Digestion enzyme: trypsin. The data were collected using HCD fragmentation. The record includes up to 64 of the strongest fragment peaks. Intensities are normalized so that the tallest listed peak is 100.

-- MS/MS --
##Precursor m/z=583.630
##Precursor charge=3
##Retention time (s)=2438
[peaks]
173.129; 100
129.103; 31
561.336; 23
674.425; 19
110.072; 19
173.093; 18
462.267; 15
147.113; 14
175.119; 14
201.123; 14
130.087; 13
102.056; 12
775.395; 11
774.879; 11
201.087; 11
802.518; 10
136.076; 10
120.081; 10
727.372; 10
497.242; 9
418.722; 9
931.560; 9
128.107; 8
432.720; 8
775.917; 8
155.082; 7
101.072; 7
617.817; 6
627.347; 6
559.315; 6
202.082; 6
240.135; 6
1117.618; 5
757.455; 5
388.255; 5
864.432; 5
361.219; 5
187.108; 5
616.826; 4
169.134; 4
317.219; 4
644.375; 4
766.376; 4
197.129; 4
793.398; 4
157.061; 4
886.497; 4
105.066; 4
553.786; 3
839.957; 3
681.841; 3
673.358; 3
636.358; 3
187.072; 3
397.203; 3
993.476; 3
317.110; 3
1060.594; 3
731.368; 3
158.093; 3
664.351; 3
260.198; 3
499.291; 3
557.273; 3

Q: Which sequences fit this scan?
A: SISNDDGEEKIVTSVR
Confidence: 0.99
Next best: none close

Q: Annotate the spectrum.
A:
mz,ion
102.056,immonium E
158.093,y1-NH3
173.129,a2
175.119,y1
187.072,internal GE
187.108,internal SV
201.123,b2
202.082,internal SN
317.110,internal SND
361.219,y3
462.267,y4
559.315,y10(2+)
561.336,y5
616.826,y11(2+)
674.425,y6
731.368,y13(2+)
766.376,y14-NH3(2+)
774.879,y14(2+)
802.518,y7
931.560,y8
1060.594,y9
1117.618,y10